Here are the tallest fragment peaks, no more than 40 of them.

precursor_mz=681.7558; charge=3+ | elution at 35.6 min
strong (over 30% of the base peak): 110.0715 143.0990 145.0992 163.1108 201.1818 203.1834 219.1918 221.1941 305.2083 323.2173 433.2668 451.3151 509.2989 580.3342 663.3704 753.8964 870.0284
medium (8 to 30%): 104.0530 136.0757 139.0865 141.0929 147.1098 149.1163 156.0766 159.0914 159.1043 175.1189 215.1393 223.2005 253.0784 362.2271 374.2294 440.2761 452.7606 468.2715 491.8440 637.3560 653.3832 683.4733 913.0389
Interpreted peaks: y1+ (451.3151) | y3++ (491.8440) | b1+ (433.2668)
Sequence: (+304.21)-QLEGTLDK(+304.21)VK(+304.21)
Reliability: probable
PTMs: an iTRAQ 8-plex tag on the N-terminus, an iTRAQ 8-plex tag on K8 and an iTRAQ 8-plex tag on K10
Molecular formula: C70[13C]21H159N22[15N]3O26
Monoisotopic mass: 2042.2504 Da
Intensity explained: 9%
Protein match: Putative ribosome-binding protein 1 isoform X4 (C7M84_002150, A0A3R7N799)
Protein positions: 158-167
Protein's organism: Penaeus vannamei
Observed mass: 2042.246 Da
Order not fixed by the main ion series: L2-D7, K8-V9

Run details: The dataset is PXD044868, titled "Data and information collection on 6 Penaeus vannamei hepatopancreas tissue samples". Species of origin: Penaeus vannamei. The sample: material: hepatopancreas; treatment: white spot syndrome virus infection; time: 12 h post infection. Enzymatic digestion was performed using trypsin. Acquisition instrument: Q Exactive HF.